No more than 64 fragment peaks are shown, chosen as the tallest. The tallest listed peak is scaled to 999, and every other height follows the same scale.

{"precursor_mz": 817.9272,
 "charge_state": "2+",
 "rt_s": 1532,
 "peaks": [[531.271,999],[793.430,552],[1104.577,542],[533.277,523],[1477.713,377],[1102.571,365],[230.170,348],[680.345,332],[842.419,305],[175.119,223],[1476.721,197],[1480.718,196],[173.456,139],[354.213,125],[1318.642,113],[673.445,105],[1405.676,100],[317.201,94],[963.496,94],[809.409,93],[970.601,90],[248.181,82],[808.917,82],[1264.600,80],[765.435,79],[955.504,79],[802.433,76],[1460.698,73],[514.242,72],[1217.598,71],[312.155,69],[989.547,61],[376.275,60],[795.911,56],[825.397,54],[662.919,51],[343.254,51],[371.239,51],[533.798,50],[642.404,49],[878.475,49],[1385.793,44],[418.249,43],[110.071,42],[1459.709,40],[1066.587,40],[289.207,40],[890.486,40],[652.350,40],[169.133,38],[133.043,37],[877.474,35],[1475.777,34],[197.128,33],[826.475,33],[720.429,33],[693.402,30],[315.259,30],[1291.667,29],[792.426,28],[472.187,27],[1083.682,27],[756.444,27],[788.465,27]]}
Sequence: [+229.1629]-STDFLPVDC[+57.0215]PVR, 0.99
Mods: a TMT 6/10/11-plex tag on the N-terminus and carbamidomethylation on C9
Elemental formula: C69[13C]4H116N17[15N]O22S
From protein: E3 ubiquitin-protein ligase RNF213 (RNF213, Q63HN8)
Residues whose order the peaks leave open: P10-V11
Fragment ions: 175.119 = y1 | 371.239 = y3 | 531.271 = y4 | 842.419 = y7 | 955.504 = y8 | 1102.571 = y9 | 1217.598 = y10 | 1318.642 = y11 | 317.201 = b1 | 418.249 = b2 | 533.277 = b3 | 680.345 = b4 | 793.430 = b5 | 890.486 = b6 | 989.547 = b7 | 1104.577 = b8 | 1264.600 = b9 | 354.213 = y3-17 | 514.242 = y4-17 | 825.397 = y7-17 | 289.207 = a1 | 652.350 = a4 | 765.435 = a5 | 808.917 = precursor-18^2 | 809.409 = precursor-17^2 | 169.133 = internal PV-28 | 197.128 = internal PV | 312.155 = internal PVD | 472.187 = internal PVDC[+57.0215] | 133.043 = Imm-C(cam) | 230.170 = intact tag

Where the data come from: Taxon: Homo sapiens. Proteolytic enzyme: trypsin. For these measurements the instrument was Orbitrap Fusion and fragmentation was done by HCD.